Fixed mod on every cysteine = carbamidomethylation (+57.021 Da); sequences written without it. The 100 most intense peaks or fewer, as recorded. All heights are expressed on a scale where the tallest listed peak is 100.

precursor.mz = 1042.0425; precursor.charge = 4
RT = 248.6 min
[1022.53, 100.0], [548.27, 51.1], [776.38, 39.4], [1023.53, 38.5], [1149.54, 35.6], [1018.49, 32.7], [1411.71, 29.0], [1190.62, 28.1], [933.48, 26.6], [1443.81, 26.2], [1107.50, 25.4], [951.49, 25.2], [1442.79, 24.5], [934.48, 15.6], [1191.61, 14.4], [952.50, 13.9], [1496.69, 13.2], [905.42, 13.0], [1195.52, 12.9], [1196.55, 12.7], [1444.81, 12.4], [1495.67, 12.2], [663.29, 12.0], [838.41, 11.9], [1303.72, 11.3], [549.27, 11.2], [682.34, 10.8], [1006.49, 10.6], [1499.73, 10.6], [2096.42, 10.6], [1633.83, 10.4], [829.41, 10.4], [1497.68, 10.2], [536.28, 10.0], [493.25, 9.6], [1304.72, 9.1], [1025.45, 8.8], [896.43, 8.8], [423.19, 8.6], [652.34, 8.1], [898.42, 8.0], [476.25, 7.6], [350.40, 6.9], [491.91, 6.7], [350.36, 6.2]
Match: AVDHINSTIAPALISSGLSVVEQEKLDNLMLELDGTENK at M+1
Assignment confidence: 85%
Runners-up: something unlisted (prob. 15%)
PTMs: none | Elemental formula: C179H299N47O64S | Matched intensity: 62% | Cleavages seen: 13 of 38 | Protein: Gamma-enolase (ENO2, P09104) | Protein's organism: Homo sapiens
Annotated peaks: 1022.53: b10, 548.27: y5, 776.38: y7, 1023.53: b10 M+1, 1149.54: y10, 1018.49: y9, 1190.62: b12, 933.48: b9-H2O, 951.49: b9, 934.48: b9-H2O M+1, 952.50: b9 M+1, 905.42: y8, 663.29: y6, 838.41: b8, 1303.72: b13, 549.27: y5 M+1, 536.28: b5, 1304.72: b13 M+1, 423.19: b4, 652.34: b13^2, 476.25: b9^2

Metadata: In terms of species, the sample is from Homo sapiens. Conditions of this sample: material: colon mucosa biopsy; clinical group: rheumatoid arthritis, gastrointestinal healthy; method: label-free LC-MS/MS, Q Exactive Plus, positive DDA. Protein cleavage by trypsin. The spectra were recorded with HCD fragmentation.